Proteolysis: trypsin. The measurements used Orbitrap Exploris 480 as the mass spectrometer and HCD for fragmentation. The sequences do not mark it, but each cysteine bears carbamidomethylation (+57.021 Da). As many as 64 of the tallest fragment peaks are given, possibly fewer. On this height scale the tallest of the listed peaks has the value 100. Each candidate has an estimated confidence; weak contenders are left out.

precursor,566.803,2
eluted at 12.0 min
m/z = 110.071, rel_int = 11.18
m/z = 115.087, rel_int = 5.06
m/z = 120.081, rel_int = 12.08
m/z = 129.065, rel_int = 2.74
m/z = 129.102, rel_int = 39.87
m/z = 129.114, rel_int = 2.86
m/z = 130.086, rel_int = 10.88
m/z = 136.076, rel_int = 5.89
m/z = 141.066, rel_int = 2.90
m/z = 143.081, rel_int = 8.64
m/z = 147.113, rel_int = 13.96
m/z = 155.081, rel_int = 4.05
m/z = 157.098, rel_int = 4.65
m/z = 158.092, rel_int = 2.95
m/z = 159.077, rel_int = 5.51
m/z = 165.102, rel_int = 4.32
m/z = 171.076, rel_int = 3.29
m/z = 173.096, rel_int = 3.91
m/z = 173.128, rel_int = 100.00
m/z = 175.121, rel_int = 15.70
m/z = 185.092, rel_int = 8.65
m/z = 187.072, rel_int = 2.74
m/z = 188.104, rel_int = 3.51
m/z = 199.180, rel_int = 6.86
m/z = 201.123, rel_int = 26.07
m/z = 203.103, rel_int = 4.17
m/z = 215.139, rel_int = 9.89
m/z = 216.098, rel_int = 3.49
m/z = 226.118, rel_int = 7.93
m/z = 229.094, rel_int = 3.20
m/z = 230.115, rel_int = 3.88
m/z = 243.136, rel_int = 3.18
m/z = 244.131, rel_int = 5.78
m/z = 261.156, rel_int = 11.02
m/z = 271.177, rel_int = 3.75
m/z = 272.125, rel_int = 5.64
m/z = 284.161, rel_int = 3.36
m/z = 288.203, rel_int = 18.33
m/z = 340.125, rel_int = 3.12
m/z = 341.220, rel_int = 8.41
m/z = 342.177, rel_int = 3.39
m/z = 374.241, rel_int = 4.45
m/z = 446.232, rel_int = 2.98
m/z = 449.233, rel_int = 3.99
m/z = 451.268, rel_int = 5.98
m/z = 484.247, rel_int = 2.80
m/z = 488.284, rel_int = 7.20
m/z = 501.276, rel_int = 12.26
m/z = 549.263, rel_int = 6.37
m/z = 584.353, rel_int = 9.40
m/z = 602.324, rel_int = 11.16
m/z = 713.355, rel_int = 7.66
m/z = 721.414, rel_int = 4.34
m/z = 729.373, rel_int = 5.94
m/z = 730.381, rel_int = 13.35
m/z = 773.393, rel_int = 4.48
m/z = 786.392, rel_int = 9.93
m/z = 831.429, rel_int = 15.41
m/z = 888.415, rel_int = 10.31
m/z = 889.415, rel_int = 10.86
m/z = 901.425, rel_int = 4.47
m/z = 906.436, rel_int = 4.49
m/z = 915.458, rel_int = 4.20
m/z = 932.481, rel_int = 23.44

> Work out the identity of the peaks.
- y1 +K, 147.11
- y2 +N, 261.16
- y3 +L, 374.24
- y4 +N, 488.28
- y5 +N, 602.32
- y6 +Q, 730.38
- y7 +T, 831.43
- y8 +T, 932.48
- b2 +SL, 201.12
- y1-H2O, 129.10
- y1-NH3, 130.09
- y2-NH3, 244.13
- y6-NH3, 713.36
- y8-NH3, 915.46
- b3-H2O, 284.16
- a2, 173.13
- int TT-H2O, 185.09
- int TT, 203.10
- int LT, 215.14
- int NN, 229.09
- int TQ, 230.12
- int NNL, 342.18

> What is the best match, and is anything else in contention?
SLTTQNNLNK
Reliability: firm

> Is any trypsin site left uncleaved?
Count: 0.

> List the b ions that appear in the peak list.
b2.